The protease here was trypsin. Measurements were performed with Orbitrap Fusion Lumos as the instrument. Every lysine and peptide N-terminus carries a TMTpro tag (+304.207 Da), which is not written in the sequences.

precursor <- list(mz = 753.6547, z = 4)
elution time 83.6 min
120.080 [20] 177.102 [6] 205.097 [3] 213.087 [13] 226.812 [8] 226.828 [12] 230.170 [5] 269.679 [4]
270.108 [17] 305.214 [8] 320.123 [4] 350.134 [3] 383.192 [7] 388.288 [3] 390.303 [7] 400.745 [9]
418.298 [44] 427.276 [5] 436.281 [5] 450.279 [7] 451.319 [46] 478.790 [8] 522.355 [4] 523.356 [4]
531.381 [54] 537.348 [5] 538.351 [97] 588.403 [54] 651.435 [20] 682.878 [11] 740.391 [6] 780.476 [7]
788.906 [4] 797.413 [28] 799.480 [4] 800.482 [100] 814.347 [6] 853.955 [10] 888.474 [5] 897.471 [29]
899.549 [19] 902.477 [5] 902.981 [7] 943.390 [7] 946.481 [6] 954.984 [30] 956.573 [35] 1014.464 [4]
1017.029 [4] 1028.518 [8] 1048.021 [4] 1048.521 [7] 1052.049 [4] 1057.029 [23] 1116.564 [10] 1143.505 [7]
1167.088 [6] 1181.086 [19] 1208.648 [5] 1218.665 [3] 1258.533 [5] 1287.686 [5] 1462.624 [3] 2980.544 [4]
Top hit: LLGPDVGFDSINDRPMAEELSK [0.99]
Elemental formula: C120[13C]14H217N29[15N]4O42S | Explained intensity: 86% | Bonds covered: 18 of 21 | Observed mass: 3010.590 Da | Order not fixed by the main ion series: P4-D5, P15-A17
Ions assigned: immonium F at 120.080 | int(GF-CO) at 177.102 | int(GF) at 205.097 | int(PD) at 213.087 | y2^2 at 269.679 | int(GPD) at 270.108 | tag ion at 305.214 | int(GFD) at 320.123 | int(FDS) at 350.134 | int(LGPD) at 383.192 | a1 at 390.303 | b1 at 418.298 | y1 at 451.319 | b2 at 531.381 | y2 at 538.351 | b3 at 588.403 | y3 at 651.435 | y9^2 at 682.878 | y10^2 at 740.391 | y4 at 780.476 | y11-NH3^2 at 788.906 | y11^2 at 797.413 | b5 at 800.482 | y12^2 at 853.955 | y13-H2O^2 at 888.474 | y13^2 at 897.471 | b6 at 899.549 | b14^2 at 902.477 | b14^2 13C at 902.981 | y14^2 at 954.984 | b7 at 956.573 | y15^2 at 1028.518 | y16-H2O^2 at 1048.021 | y16-NH3^2 at 1048.521 | b17^2 at 1052.049 | y16^2 at 1057.029 | b18^2 at 1116.564 | b19^2 at 1181.086 | y8 at 1208.648 | b9 at 1218.665 | b10-H2O at 1287.686